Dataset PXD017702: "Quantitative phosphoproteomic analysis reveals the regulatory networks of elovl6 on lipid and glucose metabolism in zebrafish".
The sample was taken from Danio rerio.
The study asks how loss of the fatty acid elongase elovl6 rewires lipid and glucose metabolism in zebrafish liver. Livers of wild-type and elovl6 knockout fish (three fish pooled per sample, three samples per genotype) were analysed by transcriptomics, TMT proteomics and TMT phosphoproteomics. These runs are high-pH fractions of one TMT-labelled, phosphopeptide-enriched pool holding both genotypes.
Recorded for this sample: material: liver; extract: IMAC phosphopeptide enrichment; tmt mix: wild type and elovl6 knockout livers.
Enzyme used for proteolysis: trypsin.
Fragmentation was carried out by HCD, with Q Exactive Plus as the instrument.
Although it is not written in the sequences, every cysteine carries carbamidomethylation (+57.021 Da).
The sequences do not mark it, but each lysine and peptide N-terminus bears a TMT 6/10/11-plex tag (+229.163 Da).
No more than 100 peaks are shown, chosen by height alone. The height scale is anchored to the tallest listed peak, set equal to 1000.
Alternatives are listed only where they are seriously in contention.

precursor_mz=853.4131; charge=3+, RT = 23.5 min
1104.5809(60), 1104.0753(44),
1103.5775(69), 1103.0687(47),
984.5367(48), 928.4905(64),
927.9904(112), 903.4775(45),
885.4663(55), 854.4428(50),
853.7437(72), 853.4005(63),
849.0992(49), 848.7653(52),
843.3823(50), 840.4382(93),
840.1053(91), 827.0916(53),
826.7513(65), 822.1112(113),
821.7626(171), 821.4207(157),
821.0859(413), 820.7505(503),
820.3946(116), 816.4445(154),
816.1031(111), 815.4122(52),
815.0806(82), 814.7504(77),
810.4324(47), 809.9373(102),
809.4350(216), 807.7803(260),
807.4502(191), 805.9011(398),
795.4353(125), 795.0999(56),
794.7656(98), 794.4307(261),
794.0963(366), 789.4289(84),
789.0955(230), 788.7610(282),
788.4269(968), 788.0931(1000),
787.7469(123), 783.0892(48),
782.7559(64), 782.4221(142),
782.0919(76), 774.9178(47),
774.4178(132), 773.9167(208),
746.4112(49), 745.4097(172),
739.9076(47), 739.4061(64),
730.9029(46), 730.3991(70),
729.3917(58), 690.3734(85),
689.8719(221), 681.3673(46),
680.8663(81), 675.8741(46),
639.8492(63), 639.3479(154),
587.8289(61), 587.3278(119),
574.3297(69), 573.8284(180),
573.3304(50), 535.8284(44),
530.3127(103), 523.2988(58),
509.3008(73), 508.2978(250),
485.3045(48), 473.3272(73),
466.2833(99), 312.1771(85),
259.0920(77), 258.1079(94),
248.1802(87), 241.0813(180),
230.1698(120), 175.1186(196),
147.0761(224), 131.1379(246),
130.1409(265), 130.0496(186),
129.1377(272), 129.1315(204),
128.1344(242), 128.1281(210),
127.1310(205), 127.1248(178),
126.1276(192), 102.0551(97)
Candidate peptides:
  KQSEQSMTVS(+79.97)APAS(+79.97)PVHR | 50%
  KQSEQSMT(+79.97)VSAPAS(+79.97)PVHR | 35%
  KQSEQS(+79.97)MTVSAPAS(+79.97)PVHR | 15%
Same sequence; the site is what is uncertain.
Protein: Cordon-bleu protein-like 1b (cobll1b, A0A8M6Z2T6) | Location: 292-309 | Observed mass: 2557.217 Da
Peaks accounted for for the leading candidate: 102.0551: E immonium, 126.1276: reporter, 127.1248: reporter, 127.1310: reporter, 128.1281: reporter, 128.1344: reporter, 129.1315: reporter, 129.1377: reporter, 130.1409: reporter, 131.1379: reporter, 175.1186: y(1), 230.1698: whole tag, 312.1771: y(2), 466.2833: b(4)++, 508.2978: y(4), 509.3008: y(4) 13C, 530.3127: b(5)++, 573.8284: b(6)++, 574.3297: b(6)++ 13C, 639.3479: b(7)++, 639.8492: b(7)++ 13C, 680.8663: b(8)-H2O++, 681.3673: b(8)-H2O++ 13C, 689.8719: b(8)++, 690.3734: b(8)++ 13C, 730.3991: b(9)-H2O++, 730.9029: b(9)-H2O++ 13C, 739.4061: b(9)++, 739.9076: b(9)++ 13C, 745.4097: y(7)-H3PO4, 746.4112: y(7)-H3PO4 13C, 773.9167: b(10)-H3PO4++, 774.4178: b(10)-H3PO4++ 13C, 774.9178: b(10)-H3PO4++ 13C2, 809.4350: b(11)-H3PO4++, 809.9373: b(11)-H3PO4++ 13C, 810.4324: b(11)-H3PO4++ 13C2, 820.7505: p-H3PO4+++, 821.0859: p-H3PO4+++ 13C, 821.4207: p-H3PO4+++ 13C2, 821.7626: p-H3PO4+++ 13C3, 843.3823: y(7)